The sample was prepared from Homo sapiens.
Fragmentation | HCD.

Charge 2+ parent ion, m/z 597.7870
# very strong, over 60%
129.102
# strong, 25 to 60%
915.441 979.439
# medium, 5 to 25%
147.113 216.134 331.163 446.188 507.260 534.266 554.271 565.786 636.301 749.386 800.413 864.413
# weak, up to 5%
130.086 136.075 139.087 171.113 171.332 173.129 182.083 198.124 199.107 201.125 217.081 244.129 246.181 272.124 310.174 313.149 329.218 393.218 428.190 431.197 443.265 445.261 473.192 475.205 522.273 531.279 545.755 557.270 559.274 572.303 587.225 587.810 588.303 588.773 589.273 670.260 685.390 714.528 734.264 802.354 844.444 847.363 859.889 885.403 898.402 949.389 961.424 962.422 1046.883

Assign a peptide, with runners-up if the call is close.
- SKDDIENM[Oxidation]VK | near certain

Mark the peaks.
129.102 y(1)-H2O, 130.086 y(1)-NH3, 147.113 y(1), 198.124 b(2)-H2O, 199.107 b(2)-NH3, 216.134 b(2), 244.129 int. KD, 246.181 y(2), 313.149 b(3)-H2O, 329.218 y(3)-CH4SO, 331.163 b(3), 393.218 y(3), 446.188 b(4), 507.260 y(4), 522.273 y(9)-CH4SO(2+), 531.279 a(5), 545.755 y(9)-NH3(2+), 554.271 y(9)(2+), 559.274 b(5), 565.786 prec-CH4SO(2+), 572.303 y(5)-CH4SO, 589.273 prec-NH3(2+), 636.301 y(5), 685.390 y(6)-CH4SO, 749.386 y(6), 800.413 y(7)-CH4SO, 802.354 b(7), 864.413 y(7), 915.441 y(8)-CH4SO, 949.389 b(8), 961.424 y(8)-H2O, 962.422 y(8)-NH3, 979.439 y(8)

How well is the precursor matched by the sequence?
m/z calculated: 597.7872. Resulting error: -0.3 ppm.

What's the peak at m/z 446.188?
m/z 446.188 is due to b(4), that is, the first 4 residues (SKDD), charge 1+.

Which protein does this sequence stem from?
Stress-70 protein, mitochondrial (HSPA9, P38646), residues 554 to 563.

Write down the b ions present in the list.
b2, b3, b4, b5, b7 and b8.